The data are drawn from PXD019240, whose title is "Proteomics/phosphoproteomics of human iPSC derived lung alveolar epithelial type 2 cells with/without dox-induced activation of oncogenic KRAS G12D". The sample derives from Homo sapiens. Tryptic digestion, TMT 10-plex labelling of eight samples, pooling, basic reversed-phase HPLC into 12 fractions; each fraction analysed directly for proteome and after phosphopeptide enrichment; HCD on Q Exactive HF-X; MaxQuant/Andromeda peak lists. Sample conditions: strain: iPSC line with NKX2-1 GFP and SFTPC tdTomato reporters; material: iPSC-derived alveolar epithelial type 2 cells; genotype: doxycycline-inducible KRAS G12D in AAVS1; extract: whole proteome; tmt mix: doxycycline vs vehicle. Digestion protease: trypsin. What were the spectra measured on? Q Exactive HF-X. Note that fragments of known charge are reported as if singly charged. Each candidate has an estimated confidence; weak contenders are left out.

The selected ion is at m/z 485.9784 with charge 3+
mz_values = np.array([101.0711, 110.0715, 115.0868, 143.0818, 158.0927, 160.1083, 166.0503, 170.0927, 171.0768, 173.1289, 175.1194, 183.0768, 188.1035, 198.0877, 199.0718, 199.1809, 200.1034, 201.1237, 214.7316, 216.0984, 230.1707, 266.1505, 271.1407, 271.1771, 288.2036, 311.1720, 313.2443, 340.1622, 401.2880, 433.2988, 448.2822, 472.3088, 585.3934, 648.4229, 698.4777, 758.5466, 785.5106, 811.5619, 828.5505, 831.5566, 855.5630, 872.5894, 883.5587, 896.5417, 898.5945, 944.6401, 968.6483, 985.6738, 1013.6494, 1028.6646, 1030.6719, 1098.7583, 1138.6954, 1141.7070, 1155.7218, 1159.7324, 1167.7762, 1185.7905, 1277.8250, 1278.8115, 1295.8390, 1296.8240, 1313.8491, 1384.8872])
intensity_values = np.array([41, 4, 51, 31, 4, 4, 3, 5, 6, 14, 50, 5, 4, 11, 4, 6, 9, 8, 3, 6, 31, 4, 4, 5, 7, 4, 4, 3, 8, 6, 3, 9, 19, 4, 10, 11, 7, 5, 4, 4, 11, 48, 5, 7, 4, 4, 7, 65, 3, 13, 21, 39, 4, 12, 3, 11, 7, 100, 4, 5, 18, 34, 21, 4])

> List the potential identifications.
AAQSLLNK[TMT6plex]LIR
Chance of being right: 99%

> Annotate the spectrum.
1185.7905 → y8
985.6738 → y6
115.0868 → a2
175.1194 → y1
872.5894 → y5
101.0711 → imm Q
1098.7583 → y7
1296.8240 → y9-NH3
230.1707 → intact tag
143.0818 → b2
1313.8491 → y9
585.3934 → int. LNK[TMT6plex]
1295.8390 → y9-H2O
173.1289 → int. SL-CO
758.5466 → y4
855.5630 → y5-NH3
198.0877 → int. QS-H2O
698.4777 → int. LLNK[TMT6plex]
472.3088 → int. NK[TMT6plex]
200.1034 → int. AQ
401.2880 → y3
201.1237 → int. SL
288.2036 → y2
968.6483 → y6-NH3
1167.7762 → y8-H2O
216.0984 → int. QS
271.1771 → y2-NH3
158.0927 → y1-NH3
1384.8872 → y10
271.1407 → b3
648.4229 → y9-H2O++
188.1035 → int. QS-CO
340.1622 → b4-H2O